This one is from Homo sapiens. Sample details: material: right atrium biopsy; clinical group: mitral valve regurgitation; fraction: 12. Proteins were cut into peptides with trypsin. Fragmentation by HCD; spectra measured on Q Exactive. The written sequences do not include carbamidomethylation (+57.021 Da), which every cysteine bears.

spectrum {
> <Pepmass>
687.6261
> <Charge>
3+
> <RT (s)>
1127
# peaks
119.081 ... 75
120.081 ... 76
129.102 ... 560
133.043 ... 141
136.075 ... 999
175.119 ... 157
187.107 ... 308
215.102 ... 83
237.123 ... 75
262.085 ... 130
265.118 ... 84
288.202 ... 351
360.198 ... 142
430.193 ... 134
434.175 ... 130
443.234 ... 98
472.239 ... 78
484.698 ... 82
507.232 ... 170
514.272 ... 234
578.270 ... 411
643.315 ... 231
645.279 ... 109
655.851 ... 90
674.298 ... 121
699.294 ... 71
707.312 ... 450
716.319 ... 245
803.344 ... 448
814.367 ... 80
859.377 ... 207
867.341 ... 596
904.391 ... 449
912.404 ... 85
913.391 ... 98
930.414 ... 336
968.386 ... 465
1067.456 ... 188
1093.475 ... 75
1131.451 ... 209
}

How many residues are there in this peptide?
The peptide has 18 residues.

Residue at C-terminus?
Arginine (R).

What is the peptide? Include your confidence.
DVKESDQGAYTCEAM[Oxidation]NAR (99%)

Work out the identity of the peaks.
* 133.043 = immonium C(cam)
* 136.075 = immonium Y
* 175.119 = y1
* 187.107 = a2
* 215.102 = b2
* 237.123 = internal YT-CO
* 262.085 = internal TC
* 265.118 = internal YT
* 360.198 = y3
* 430.193 = b8++
* 434.175 = y7++
* 443.234 = y4-CH4SO
* 472.239 = b4
* 484.698 = y8++
* 507.232 = y4
* 514.272 = y5-CH4SO
* 578.270 = y5
* 643.315 = y6-CH4SO
* 674.298 = b6
* 707.312 = y6
* 803.344 = y7-CH4SO
* 859.377 = b8
* 867.341 = y7
* 904.391 = y8-CH4SO
* 912.404 = b9-H2O
* 913.391 = b9-NH3
* 930.414 = b9
* 968.386 = y8
* 1067.456 = y9-CH4SO
* 1093.475 = b10
* 1131.451 = y9

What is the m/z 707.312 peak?
m/z 707.312 corresponds to y6, i.e. the last 6 residues (EAMNAR), charge 1+.

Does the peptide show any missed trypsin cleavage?
Count: 1. Location: after K3.

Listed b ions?
b2, b4, b6, b8, b9 and b10.